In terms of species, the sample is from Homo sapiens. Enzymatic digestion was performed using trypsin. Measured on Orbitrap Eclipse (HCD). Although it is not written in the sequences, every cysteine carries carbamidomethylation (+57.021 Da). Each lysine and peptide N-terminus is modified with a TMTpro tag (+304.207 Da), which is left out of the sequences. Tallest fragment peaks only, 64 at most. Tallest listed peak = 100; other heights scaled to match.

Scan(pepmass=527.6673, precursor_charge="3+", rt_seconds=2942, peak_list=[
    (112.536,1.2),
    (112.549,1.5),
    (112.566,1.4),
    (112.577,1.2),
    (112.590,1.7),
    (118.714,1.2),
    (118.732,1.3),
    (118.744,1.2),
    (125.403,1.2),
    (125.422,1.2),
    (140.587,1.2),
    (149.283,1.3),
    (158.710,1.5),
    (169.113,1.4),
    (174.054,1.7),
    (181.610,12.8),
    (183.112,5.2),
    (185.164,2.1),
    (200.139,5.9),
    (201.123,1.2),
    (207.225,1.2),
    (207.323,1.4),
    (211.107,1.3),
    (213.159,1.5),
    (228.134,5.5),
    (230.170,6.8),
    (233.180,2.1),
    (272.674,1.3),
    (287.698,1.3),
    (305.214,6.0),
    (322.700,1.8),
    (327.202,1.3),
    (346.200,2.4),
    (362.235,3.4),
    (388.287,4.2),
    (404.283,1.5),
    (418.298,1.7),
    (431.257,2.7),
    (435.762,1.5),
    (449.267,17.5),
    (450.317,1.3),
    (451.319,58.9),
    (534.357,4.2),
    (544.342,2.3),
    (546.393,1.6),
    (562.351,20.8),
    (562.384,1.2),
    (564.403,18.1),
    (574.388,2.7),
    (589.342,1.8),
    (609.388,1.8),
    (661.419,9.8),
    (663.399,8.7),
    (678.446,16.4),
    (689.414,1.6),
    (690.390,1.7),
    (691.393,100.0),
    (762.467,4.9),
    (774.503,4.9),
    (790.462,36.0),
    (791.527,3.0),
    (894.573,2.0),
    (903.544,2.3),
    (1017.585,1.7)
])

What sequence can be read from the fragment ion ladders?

Precursor (3+) at m/z 527.6673: neutral mass 1579.980 Da.

y series, read from the C-terminus, starting from water plus a proton (19.018):
y1 451.319: +432.301 = K(+304.21)
y2 564.403: +113.084 = L/I
y3 678.446: +114.043 = N
y4 791.527: +113.081 = L/I
Whole peptide (MH+) minus the last y ion: 789.46 = an open gap

With a proton (1.007) as the starting point, the b ladder from the N-terminus reads:
b1 362.235: +361.228 = G with the terminal +304.21
b2 449.267: +87.032 = S
b3 562.351: +113.084 = L/I
b4 691.393: +129.042 = E
b5 790.462: +99.069 = V
b6 903.544: +113.082 = L/I
b7 1017.585: +114.041 = N
MH+ less water exceeds the last b ion by 545.39, corresponding to a gap, perhaps K(+304.21) + L/I

So the match is GSLEVLNLK, and its mass works out to 1579.979 Da. The mass differences alone cannot distinguish L from I.

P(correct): 99%
Annotation:
- 183.112: internal SL-H2O
- 185.164: internal VL-CO
- 200.139: internal LN-CO
- 201.123: internal SL
- 213.159: internal VL
- 228.134: internal LN
- 305.214: tag ion
- 327.202: internal VLN
- 362.235: b1
- 431.257: b2-H2O
- 449.267: b2
- 451.319: y1
- 534.357: a3
- 544.342: b3-H2O
- 546.393: y2-H2O
- 562.351: b3
- 564.403: y2
- 661.419: y3-NH3
- 663.399: a4
- 678.446: y3
- 691.393: b4
- 762.467: a5
- 774.503: y4-NH3
- 790.462: b5
- 791.527: y4
- 903.544: b6
- 1017.585: b7